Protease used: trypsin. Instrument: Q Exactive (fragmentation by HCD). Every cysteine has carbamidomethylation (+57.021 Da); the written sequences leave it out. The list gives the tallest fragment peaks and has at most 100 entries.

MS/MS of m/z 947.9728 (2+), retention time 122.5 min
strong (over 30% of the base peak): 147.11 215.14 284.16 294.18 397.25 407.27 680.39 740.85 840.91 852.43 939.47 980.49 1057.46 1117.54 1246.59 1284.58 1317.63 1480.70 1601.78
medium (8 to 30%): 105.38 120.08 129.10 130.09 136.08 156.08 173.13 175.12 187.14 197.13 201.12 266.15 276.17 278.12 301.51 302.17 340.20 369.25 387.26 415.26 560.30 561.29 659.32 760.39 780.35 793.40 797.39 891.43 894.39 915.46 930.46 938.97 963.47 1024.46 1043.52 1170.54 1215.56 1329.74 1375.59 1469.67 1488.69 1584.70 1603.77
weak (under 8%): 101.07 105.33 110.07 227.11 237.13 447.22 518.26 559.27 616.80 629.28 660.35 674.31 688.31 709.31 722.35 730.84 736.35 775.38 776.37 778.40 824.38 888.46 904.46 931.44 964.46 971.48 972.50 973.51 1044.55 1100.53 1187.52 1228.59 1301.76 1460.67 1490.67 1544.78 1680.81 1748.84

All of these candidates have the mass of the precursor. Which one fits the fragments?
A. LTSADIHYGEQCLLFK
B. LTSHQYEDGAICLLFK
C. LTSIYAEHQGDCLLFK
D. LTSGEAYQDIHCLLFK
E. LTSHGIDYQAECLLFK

Answer: C
Matched fragment ions of the b and y series: 16 for A, 16 for B, 30 for C, 17 for D and 16 for E.

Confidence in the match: very high, 99%
Labelled peaks: 101.07 immonium Q | 110.07 immonium H | 120.08 immonium F | 129.10 y1-H2O | 130.09 y1-NH3 | 136.08 immonium Y | 147.11 y1 | 173.13 int(SI-CO) | 187.14 a2 | 197.13 b2-H2O | 201.12 int(SI) | 215.14 b2 | 276.17 y2-H2O | 284.16 b3-H2O | 294.18 y2 | 302.17 b3 | 387.26 a4 | 397.25 b4-H2O | 407.27 y3 | 415.26 b4 | 559.27 y9^2+ | 659.32 y11^2+ | 680.39 y5 | 688.31 b12^2+ | 740.85 y12^2+ | 760.39 b7-H2O | 778.40 b7 | 797.39 y13^2+ | 840.91 y14^2+ | 852.43 y7 | 891.43 y15^2+ | 915.46 b8 | 938.97 precursor-H2O^2+ | 939.47 precursor-NH3^2+ | 963.47 y8-NH3 | 980.49 y8 | 1043.52 b9 | 1100.53 b10 | 1117.54 y9 | 1215.56 b11 | 1228.59 y10-H2O | 1246.59 y10 | 1317.63 y11 | 1375.59 b12 | 1480.70 y12 | 1488.69 b13 | 1601.78 b14 | 1680.81 y14 | 1748.84 b15